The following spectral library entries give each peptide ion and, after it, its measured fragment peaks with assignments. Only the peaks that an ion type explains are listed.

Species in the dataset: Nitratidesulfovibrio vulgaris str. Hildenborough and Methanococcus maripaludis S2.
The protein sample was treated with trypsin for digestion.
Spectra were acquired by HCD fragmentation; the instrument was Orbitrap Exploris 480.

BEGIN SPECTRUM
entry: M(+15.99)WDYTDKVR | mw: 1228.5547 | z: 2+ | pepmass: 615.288
ProductMz,intensity (%),Ion
136.076,23.24,immonium Y
175.120,31.35,y1
306.128,48.24,a2
334.124,17.00,b2
385.154,8.27,b3-64
402.284,24.75,y3
449.152,17.85,b3
517.317,11.96,y4
541.765,10.19,y8^2
583.288,60.77,parent-64^2
618.360,31.55,y5
781.425,53.15,y6
896.451,100.00,y7
1082.533,22.14,y8
END SPECTRUM
Assignment confidence: 99%

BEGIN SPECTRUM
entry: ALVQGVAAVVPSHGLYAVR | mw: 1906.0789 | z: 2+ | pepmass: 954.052
ProductMz,intensity (%),Ion
101.072,3.64,immonium Q
110.072,4.80,immonium H
157.134,6.06,a2
175.120,8.99,y1
185.129,15.03,b2
228.135,12.53,internal VQ
284.199,7.48,b3
285.158,9.38,internal VQG
341.220,7.74,internal LVQ
398.242,5.00,internal LVQG
441.286,4.56,a5
452.248,5.68,b5-17
469.278,15.87,b5
500.275,4.44,y9^2
508.293,4.18,y4
540.352,8.44,a6
568.349,13.89,b6
639.387,10.41,b7
678.401,6.18,y6
710.424,18.15,b8
748.433,3.92,y15^2
803.946,4.62,y16-17^2
809.493,12.26,b9
812.464,4.71,y16^2
902.489,4.71,y8
908.568,4.76,b10
999.542,100.00,y9
1098.610,52.00,y10
1197.682,33.28,y11
1268.719,35.34,y12
1339.756,54.08,y13
1438.827,5.89,y14
1495.851,17.62,y15
END SPECTRUM
Assignment confidence: 99%

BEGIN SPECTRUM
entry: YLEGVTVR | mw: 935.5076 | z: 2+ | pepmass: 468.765
ProductMz,intensity (%),Ion
102.056,1.83,immonium E
136.076,60.16,immonium Y
175.120,6.59,y1
201.124,1.79,internal VT
215.140,7.15,internal LE-28
243.135,2.57,internal LE
249.161,53.22,a2
257.164,1.13,y2-17
258.148,1.05,internal GVT
274.189,1.42,y2
277.156,12.33,b2
358.211,2.02,y3-17
375.236,7.34,y3
460.251,1.45,parent-17^2
474.304,3.01,y4
514.306,1.07,y5-17
531.327,35.89,y5
642.362,9.79,y6-18
660.370,100.00,y6
773.456,21.77,y7
END SPECTRUM
Assignment confidence: 99%

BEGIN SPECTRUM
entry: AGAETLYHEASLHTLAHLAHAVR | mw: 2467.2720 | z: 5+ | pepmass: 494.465
ProductMz,intensity (%),Ion
101.071,81.51,a2
102.056,29.07,immonium E
110.072,93.46,immonium H
129.066,100.00,b2
136.076,29.61,immonium Y
173.093,24.94,internal AE-28
175.120,13.65,y1
187.145,27.27,internal TL-28
200.104,12.92,b3
201.088,21.16,internal AE
215.140,11.80,internal TL
241.646,27.78,y4^2
258.108,11.57,internal GAE
277.164,16.18,y5^2
302.136,11.69,internal AET
333.707,12.08,y6^2
345.227,26.22,y3
402.237,31.98,y7^2
409.237,21.70,y11^3
437.752,16.23,y8^2
482.285,58.86,y4
536.296,23.89,y5-17
544.823,52.68,y10^2
553.323,57.83,y5
588.323,77.19,y16^3
604.348,12.64,y11-18^2
613.350,16.83,y11^2
642.677,53.76,y17^3
666.410,41.63,y6
680.376,20.84,y18^3
713.412,12.13,y13^2
714.054,46.11,y19^3
748.929,24.61,y14^2
757.068,29.69,y20^3
803.471,24.99,y7
813.450,41.17,y15^2
874.505,22.32,y8
881.984,16.86,y16^2
882.480,21.11,y16^2 iso1
END SPECTRUM
Assignment confidence: 99%

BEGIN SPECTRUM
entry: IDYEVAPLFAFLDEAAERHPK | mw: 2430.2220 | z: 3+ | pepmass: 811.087
ProductMz,intensity (%),Ion
102.055,16.99,immonium E
110.072,10.94,immonium H
120.081,21.44,immonium F
129.103,97.46,y1-18
136.076,72.75,immonium Y
183.149,13.12,internal PL-28
201.124,19.86,a2
211.146,11.65,internal PL
229.119,32.34,b2
244.166,23.08,y2
265.120,14.03,internal YE-28
293.115,30.84,internal YE
392.184,31.44,b3
408.142,24.39,internal DYE
429.254,12.62,internal APLF
507.210,12.97,internal DYEV
521.225,14.77,b4
862.459,10.25,y15-17^2
870.964,100.00,y15^2
906.483,77.58,y16^2
937.499,23.41,y8
956.017,50.80,y17^2
1020.545,26.56,y18^2
1052.520,21.00,y9
1102.072,16.84,y19^2
1150.589,11.40,y20-18^2
1159.585,15.32,y20^2
1160.090,23.95,y20^2 iso1
1165.609,15.48,y10
1312.681,15.94,y11
1383.711,13.10,y12
END SPECTRUM
Assignment confidence: 99%